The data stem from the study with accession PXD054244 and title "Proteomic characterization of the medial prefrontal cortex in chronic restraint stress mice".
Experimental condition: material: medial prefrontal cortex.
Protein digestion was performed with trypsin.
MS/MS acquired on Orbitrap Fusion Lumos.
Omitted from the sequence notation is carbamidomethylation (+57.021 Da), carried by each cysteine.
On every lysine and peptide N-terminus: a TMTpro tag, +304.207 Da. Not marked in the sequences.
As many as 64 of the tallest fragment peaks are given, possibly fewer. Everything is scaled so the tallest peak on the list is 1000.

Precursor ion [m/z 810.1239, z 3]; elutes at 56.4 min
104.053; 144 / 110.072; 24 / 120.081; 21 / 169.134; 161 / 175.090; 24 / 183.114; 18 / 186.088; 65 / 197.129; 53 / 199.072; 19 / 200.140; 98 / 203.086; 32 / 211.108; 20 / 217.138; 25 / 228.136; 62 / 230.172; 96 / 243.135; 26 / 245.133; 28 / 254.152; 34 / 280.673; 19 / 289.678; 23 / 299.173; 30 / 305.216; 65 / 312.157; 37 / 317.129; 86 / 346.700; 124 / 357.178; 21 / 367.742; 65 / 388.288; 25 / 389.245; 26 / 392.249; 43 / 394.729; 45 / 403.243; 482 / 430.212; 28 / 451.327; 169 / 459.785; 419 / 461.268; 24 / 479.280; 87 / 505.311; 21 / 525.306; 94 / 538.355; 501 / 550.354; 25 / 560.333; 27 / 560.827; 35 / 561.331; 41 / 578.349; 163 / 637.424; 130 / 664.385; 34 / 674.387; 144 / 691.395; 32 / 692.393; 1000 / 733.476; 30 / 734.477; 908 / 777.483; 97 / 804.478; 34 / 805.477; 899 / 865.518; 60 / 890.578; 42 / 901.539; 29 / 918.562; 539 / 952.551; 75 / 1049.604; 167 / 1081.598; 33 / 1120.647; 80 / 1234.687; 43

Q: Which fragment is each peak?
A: 451.327 y1 | 538.355 y2 | 637.424 y3 | 734.477 y4 | 367.742 y4++ | 865.518 y5 | 952.551 y6 | 1081.598 y7 | 392.249 b1 | 479.280 b2 | 578.349 b3 | 692.393 b4 | 805.477 b5 | 918.562 b6 | 1049.604 b7 | 1120.647 b8 | 1234.687 b9 | 461.268 b2-H2O | 674.387 b4-H2O | 901.539 b6-NH3 | 550.354 a3 | 777.483 a5 | 169.134 int(PV-CO) | 175.090 int(MA-CO) | 186.088 int(AN) | 197.129 int(PV) | 200.140 int(NL-CO) | 203.086 int(MA) | 217.138 int(LM-CO) | 228.136 int(NL) | 243.135 int(LE) | 245.133 int(LM) | 299.173 int(ANL) | 317.129 int(MAN) | 357.178 int(NLE) | 430.212 int(LMAN) | 104.053 imm M | 305.216 tag ion

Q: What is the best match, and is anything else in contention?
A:
1. SSVNLLMANLESMPVSK: confident

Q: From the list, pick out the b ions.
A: b1, b2, b3, b4, b5, b6, b7, b8 and b9.